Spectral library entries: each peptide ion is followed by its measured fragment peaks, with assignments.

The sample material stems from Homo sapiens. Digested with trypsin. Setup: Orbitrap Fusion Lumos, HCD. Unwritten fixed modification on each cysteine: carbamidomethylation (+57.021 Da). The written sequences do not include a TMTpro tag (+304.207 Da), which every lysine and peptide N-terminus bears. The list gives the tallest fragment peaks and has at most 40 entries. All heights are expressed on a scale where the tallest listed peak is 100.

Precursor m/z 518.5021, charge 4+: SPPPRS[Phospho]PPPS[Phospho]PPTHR
110.071 14 imm(H)
136.062 17
175.119 41 y(1)
230.170 18
231.156 14
304.169 11 y(5)^2+
305.214 37 tag ion
312.178 10 y(2)
323.225 14
374.236 68
388.288 27
392.246 64 b(1)
413.226 12 y(3)
420.257 21 b(5)^2+
446.593 21
448.223 12
451.320 27
452.597 20
454.767 56 b(6)-H3PO4^2+
460.296 26
463.773 12
464.625 16
469.302 29
474.016 14
479.252 29
481.299 19
485.917 17
503.294 45 b(7)-H3PO4^2+
503.756 23 b(6)^2+
509.285 12
510.278 100 y(4)
546.357 53
551.820 10 b(8)-H3PO4^2+
600.808 10 b(8)^2+
607.331 11 y(5)
607.381 10
634.857 13
704.348 15
773.405 21 y(7)-H3PO4
967.510 11 y(9)-H3PO4
Conf.: 99%

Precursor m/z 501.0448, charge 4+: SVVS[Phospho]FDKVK
120.081 14 imm(F)
144.081 4
172.076 12
181.579 20
189.102 8
217.097 9
230.170 9
233.180 9
288.171 22
305.214 64 tag ion
332.124 6
360.119 5
364.252 8 a(1)
374.236 12
388.288 56
389.743 95
391.243 4
392.246 84 b(1)
431.192 8
451.320 86 y(1)
461.253 15
461.304 9
463.320 27 a(2)
473.304 19 b(2)-H2O
491.315 100 b(2)
491.849 22 y(3)^2+
548.336 14 internal DK
549.362 28 y(4)^2+
550.388 31 y(2)
576.330 4
590.383 15 b(3)
659.404 12 b(4)-H3PO4
663.407 4
671.405 10
677.406 7 b(7)-H3PO4^2+
822.552 6
839.732 5
921.498 10 b(6)-H3PO4
936.579 7
937.577 8
Conf.: 99%

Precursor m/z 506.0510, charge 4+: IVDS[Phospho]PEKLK
139.087 6
167.082 15
195.077 5
199.108 5 internal PE-CO
208.108 12
219.076 7
227.103 5 internal PE
230.170 8
233.180 6
236.103 6
254.114 30
259.703 4
282.108 4
296.124 4
305.215 62 tag ion
330.206 4
376.735 6
385.740 54
388.288 50
390.304 29 a(1)
399.738 8
418.299 100 b(1)
419.995 10
451.320 67 y(1)
461.304 8
489.372 5 a(2)
498.857 33 y(3)^2+
517.367 62 b(2)
534.393 10
554.373 13 y(4)-H2O^2+
562.352 9 internal EK
563.378 14 y(4)^2+
564.404 38 y(2)
588.851 4
632.394 10 b(3)
680.410 4 b(7)-H3PO4^2+
701.415 17 b(4)-H3PO4
703.928 7 y(7)-H3PO4^2+
836.568 6
841.587 4
Conf.: 99%

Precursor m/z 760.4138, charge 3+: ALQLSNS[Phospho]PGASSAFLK
110.071 16
120.081 21 imm(F)
136.076 12
138.055 9
155.081 15 internal PG
167.081 13
169.097 8
169.133 7
175.119 8
181.580 22
199.108 8
224.103 19
226.119 14 internal PGA
227.102 9
230.170 24
233.180 10
295.140 12
305.214 50 tag ion
309.201 8
323.225 13
376.251 29 b(1)
388.288 32
451.320 100 y(1)
489.335 32 b(2)
500.791 13
548.372 15
564.404 45 y(2)
577.828 10
578.329 10
580.362 9
617.394 65 b(3)
711.472 30 y(3)
730.478 45 b(4)
782.509 13 y(4)
817.510 14 b(5)
869.539 12 y(5)
931.552 24 b(6)
956.573 13 y(6)
982.564 7
1000.573 27 b(7)-H3PO4
Conf.: 99%